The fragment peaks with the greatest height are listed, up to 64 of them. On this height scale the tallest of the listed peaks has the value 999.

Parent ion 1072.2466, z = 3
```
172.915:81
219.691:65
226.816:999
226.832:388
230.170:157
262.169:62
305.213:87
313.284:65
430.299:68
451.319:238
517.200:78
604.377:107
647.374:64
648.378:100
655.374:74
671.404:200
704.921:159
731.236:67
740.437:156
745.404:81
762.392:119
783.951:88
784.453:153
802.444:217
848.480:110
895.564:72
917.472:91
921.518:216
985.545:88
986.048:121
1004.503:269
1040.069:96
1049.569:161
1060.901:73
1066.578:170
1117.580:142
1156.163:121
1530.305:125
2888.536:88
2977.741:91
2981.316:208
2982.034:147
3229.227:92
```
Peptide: [TMTpro]-NLDDK[TMTpro]TIASFQQQLSDMGYK[TMTpro] (prob. 99%)
Modified residues: a TMTpro tag on the N-terminus, a TMTpro tag on K5 and a TMTpro tag on K20
Formula: C123[13C]21H231N29[15N]6O44S
Calculated mass: 3213.7161 Da
Precursor mass error: +0.6 ppm
Matched intensity: 46%
Backbone bonds with an ion: 14 of 19
Peaks accounted for: y1 at 451.319 | y3 at 671.404 | y4 at 802.444 | y5 at 917.472 | y6 at 1004.503 | y7 at 1117.580 | b3 at 647.374 | b4 at 762.392 | b6^2 at 648.378 | b7^2 at 704.921 | b8^2 at 740.437 | b9^2 at 783.951 | b11^2 at 921.518 | b12^2 at 985.545 | b13^2 at 1049.569 | b10-H2O^2 at 848.480 | precursor-NH3^3 at 1066.578 | whole tag at 305.213 | b9^2 13C at 784.453 | b12^2 13C at 986.048

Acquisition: Proteins were cut into peptides with trypsin. Instrument: Orbitrap Fusion Lumos.